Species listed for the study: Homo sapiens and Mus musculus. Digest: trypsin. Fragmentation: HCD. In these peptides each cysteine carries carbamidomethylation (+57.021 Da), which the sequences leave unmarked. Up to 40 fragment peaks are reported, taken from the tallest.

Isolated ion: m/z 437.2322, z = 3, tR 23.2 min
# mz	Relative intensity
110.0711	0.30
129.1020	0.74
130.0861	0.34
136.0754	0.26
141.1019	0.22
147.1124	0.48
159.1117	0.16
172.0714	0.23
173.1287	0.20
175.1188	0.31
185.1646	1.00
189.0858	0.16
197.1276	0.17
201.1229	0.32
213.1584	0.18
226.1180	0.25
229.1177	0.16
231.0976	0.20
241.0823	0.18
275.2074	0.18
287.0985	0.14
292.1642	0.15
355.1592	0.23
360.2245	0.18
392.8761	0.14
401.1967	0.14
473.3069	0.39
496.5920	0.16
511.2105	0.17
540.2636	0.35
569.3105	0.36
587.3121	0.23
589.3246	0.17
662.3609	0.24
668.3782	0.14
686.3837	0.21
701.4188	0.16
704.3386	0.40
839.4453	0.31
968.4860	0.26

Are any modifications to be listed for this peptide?
No, nothing to report.

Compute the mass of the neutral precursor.
M = (m/z − 1.00728) × 3 = 1308.675 Da.

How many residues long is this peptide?
Residue count: 11.

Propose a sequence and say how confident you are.
LVEEGNVMYKK (0.99)

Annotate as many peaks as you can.
185.1646 → a2
129.1020 → y1-H2O
147.1124 → y1
569.3105 → y4
540.2636 → y9-H2O(2+)
130.0861 → y1-NH3
839.4453 → y7
136.0754 → Imm-Y
968.4860 → y8
213.1584 → b2
275.2074 → y2
668.3782 → y5
Probable second peptide in the scan: GNDIIAAAK [z=2] - b2 172.0714, b3 287.0985, y4 360.2245, y5 473.3069, y7 701.4188